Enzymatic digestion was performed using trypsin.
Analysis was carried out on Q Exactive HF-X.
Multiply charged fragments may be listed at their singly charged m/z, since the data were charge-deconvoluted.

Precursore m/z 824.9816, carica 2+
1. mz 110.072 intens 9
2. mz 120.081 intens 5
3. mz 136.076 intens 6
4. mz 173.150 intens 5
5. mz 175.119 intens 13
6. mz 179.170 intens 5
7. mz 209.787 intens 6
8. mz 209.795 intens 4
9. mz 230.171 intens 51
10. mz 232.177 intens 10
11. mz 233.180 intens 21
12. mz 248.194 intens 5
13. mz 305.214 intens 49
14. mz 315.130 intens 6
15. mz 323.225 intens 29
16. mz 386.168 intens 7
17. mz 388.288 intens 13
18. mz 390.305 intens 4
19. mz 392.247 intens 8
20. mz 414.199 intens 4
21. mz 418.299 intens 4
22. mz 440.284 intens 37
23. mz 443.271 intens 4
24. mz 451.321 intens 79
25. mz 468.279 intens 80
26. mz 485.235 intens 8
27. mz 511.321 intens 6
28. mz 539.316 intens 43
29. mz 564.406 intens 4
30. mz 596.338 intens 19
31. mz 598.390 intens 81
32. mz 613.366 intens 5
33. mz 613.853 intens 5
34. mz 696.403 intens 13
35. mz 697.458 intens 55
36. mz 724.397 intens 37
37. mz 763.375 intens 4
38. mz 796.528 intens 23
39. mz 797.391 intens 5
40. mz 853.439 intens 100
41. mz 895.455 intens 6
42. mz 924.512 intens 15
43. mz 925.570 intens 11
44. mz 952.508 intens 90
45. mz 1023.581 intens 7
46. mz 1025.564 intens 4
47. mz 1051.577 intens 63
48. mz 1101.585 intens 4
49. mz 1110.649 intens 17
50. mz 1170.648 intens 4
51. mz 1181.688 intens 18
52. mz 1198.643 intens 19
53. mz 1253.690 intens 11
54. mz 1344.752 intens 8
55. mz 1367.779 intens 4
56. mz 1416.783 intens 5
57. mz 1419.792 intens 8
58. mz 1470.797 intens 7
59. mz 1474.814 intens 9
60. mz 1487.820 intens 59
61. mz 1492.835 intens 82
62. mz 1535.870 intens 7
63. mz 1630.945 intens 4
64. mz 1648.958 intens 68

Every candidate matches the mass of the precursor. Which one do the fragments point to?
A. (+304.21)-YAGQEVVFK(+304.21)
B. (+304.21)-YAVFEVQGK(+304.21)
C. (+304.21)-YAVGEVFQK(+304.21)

Candidate A, (+304.21)-YAGQEVVFK(+304.21). Matched b and y ions: 15 for A, 6 for B and 6 for C.

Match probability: 99%
Marked peaks: F immonium at 120.08, Y immonium at 136.08, whole tag at 305.21, GQE internal at 315.13, AGQE internal at 386.17, GQEV internal at 414.20, a1 at 440.28, y1 at 451.32, b1 at 468.28, a2 at 511.32, b2 at 539.32, b3 at 596.34, y2 at 598.39, a4 at 696.40, y3 at 697.46, b4 at 724.40, y4 at 796.53, b5 at 853.44, a6 at 924.51, y5 at 925.57, b6 at 952.51, a7 at 1023.58, b7 at 1051.58, y7 at 1110.65, a8 at 1170.65, y8 at 1181.69, b8 at 1198.64, precursor at 1648.96